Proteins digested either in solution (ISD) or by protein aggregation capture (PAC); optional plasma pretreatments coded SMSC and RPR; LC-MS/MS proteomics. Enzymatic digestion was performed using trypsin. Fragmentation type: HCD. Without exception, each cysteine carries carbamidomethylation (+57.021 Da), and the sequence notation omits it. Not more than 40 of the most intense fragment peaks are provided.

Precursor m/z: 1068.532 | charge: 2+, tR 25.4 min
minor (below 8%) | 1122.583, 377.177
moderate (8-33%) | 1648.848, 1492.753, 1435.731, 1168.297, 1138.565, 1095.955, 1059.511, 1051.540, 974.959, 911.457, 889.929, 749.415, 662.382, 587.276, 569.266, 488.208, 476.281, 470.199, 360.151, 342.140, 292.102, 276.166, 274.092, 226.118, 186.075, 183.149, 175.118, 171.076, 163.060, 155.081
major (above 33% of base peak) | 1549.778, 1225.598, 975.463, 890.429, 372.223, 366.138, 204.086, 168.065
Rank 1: SGSGAQVGGPISSGSSASSVTVTR
How sure: firm
Calculated mass: 2135.0455 Da | Explained intensity: 44% | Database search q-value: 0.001 | Precursor neutral mass: 2135.049 Da | Stretches of unproven order: S1-A5, P10-I11, G14-A17, S19-V20, T21-V22
Fragment assignments:
y1: 175.118
y2: 276.166
y4: 476.281
y6: 662.382
y7: 749.415
y11: 1051.540
y12: 1138.565
y13: 1225.598
y15: 1435.731
y16: 1492.753
y17: 1549.778
y18: 1648.848
b5: 360.151
b6: 488.208
b7: 587.276
b11: 911.457
b5-H2O: 342.140
b6-H2O: 470.199
b7-H2O: 569.266
internal GP: 155.081